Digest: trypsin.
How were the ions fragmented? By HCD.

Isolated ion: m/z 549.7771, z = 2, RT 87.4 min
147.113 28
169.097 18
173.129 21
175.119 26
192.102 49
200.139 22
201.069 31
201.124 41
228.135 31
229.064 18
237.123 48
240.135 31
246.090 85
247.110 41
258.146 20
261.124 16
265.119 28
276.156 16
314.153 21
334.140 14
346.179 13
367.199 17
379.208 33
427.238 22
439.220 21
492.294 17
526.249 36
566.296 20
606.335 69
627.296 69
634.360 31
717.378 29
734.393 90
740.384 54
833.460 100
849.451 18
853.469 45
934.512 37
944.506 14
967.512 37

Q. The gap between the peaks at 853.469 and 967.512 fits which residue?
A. The gap amounts to 114.043; the matching residue is asparagine (N) at residue mass 114.043.

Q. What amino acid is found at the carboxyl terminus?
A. Lysine (K)

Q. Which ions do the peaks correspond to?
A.
ion	m/z
y1 +K	147.113
y2 +E	276.156
y3 +Y	439.220
y4 +S	526.249
y5 +T	627.296
y5(2+)	314.153
y6 +L	740.384
y7 +L	853.469
y7(2+)	427.238
y8 +N	967.512
b2 +MN	246.090
y2-H2O	258.146
b2-NH3	229.064

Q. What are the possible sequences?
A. MNLLTSYEK - 0.99
Probable co-eluting peptide: YTVQNLGFR, 2+, precursor 549.29. Ions: y1 175.119, b2 265.119, y3 379.208, y4 492.294, y5 606.335, y6 734.393, y7 833.460, y8 934.512